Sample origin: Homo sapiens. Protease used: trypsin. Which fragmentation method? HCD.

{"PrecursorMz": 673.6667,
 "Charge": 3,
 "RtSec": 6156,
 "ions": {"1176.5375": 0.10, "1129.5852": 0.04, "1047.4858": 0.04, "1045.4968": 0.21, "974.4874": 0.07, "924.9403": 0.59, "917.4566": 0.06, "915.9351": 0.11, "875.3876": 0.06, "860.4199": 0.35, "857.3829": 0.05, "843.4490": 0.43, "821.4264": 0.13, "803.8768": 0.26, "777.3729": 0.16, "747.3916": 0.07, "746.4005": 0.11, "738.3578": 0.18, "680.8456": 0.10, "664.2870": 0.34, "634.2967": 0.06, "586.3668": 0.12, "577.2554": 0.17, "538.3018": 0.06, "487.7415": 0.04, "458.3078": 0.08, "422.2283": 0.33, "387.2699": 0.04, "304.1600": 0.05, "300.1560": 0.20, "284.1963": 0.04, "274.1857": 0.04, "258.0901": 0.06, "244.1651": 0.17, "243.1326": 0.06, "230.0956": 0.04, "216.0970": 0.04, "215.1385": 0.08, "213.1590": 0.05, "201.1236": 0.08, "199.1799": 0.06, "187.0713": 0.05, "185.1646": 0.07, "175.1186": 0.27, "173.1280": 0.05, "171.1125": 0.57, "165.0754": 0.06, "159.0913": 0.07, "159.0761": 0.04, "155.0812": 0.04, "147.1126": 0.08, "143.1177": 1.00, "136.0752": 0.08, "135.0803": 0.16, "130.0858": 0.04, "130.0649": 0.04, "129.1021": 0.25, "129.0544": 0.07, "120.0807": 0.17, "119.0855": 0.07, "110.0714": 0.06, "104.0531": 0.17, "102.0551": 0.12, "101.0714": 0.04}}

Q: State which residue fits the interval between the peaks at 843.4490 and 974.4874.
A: For a gap of 131.0384, the match is methionine (M), with residue mass 131.0405.

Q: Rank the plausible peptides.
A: AVELMDRTEMPC(cam)QALVR (0.99)

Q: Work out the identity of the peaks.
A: 175.1186 [y1+], 274.1857 [y2+], 387.2699 [y3+], 458.3078 [y4+], 586.3668 [y5+], 746.4005 [y6+], 843.4490 [y7+], 422.2283 [y7++], 974.4874 [y8+], 680.8456 [y11++], 738.3578 [y12++], 803.8768 [y13++], 860.4199 [y14++], 924.9403 [y15++], 171.1125 [b2+], 300.1560 [b3+], 1045.4968 [b9+], 1176.5375 [b10+], 915.9351 [y15-H2O++], 143.1177 [a2+], 185.1646 [internal LV-CO], 213.1590 [internal LV], 215.1385 [internal EL-CO], 230.0956 [internal PC(cam)-CO], 243.1326 [internal EL], 258.0901 [internal PC(cam)], 284.1963 [internal ALV], 101.0714 [Imm-Q], 102.0551 [Imm-E], 104.0531 [Imm-M]

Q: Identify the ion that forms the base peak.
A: The peak at m/z 143.1177 is a2+: the first 2 residues (AV), charge 1+, minus CO.